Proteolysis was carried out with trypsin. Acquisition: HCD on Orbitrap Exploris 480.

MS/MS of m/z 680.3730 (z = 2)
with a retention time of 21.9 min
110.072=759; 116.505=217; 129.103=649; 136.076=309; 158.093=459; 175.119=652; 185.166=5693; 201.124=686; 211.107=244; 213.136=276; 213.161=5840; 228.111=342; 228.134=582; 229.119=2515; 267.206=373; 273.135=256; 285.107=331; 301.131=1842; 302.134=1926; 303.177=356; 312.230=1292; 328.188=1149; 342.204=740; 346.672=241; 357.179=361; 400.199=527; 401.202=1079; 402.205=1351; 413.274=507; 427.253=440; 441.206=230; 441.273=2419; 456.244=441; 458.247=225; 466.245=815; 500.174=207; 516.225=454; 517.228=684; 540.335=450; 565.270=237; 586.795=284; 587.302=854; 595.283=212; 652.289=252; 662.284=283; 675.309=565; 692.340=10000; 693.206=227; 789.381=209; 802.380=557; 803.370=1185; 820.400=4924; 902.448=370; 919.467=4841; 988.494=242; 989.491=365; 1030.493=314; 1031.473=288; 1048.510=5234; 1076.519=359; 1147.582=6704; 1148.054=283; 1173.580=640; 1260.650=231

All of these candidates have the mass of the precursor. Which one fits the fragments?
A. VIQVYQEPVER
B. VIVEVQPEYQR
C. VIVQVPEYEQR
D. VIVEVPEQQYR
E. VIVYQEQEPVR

Best fit: B
The b and y ion matches total 4 for A, 15 for B, 8 for C, 11 for D and 7 for E.

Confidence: very high
Fragment matches: imm(Y) at 136.08 | y1-NH3 at 158.09 | y1 at 175.12 | a2 at 185.17 | int. VE-CO at 201.12 | int. VE-H2O at 211.11 | b2 at 213.16 | int. VQ at 228.13 | int. VE at 229.12 | y2 at 303.18 | b3 at 312.23 | int. VEV at 328.19 | int. IVE at 342.20 | y5(2+) at 346.67 | int. EVQ at 357.18 | a4 at 413.27 | b4 at 441.27 | int. VEVQ at 456.24 | y3 at 466.25 | b5 at 540.34 | y4 at 595.28 | y5-NH3 at 675.31 | y5 at 692.34 | y6-H2O at 802.38 | y6-NH3 at 803.37 | y6 at 820.40 | y7-NH3 at 902.45 | y7 at 919.47 | y8-H2O at 1030.49 | y8-NH3 at 1031.47 | y8 at 1048.51 | y9 at 1147.58 | y10 at 1260.65